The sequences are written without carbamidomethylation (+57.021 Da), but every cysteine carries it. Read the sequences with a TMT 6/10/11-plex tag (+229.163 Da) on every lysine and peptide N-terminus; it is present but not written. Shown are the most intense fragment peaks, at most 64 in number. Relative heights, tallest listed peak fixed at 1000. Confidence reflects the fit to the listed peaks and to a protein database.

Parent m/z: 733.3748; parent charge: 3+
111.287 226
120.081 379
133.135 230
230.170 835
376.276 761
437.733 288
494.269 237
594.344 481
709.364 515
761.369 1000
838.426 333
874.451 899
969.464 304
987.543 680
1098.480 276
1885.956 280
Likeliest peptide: M[Oxidation]GPTELLIEMEDW[Dioxidation]K (confidence 0.80); or MGP[Oxidation]TELLIEMEDW[Dioxidation]K (confidence 0.10)
Species: Homo sapiens
Precursor neutral mass: 2197.103 Da
Assignments for the first candidate: 230.170: cleaved tag; 376.276: y1; 594.344: y2; 709.364: y3; 761.369: b5; 838.426: y4; 874.451: b6; 969.464: y5; 987.543: b7; 1098.480: y6

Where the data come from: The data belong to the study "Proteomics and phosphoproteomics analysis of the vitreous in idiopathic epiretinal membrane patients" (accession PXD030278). The sample derives from Homo sapiens. The sample: material: vitreous humor. Digestion enzyme: trypsin. Precursors were fragmented using HCD; instrument: Orbitrap Exploris 480.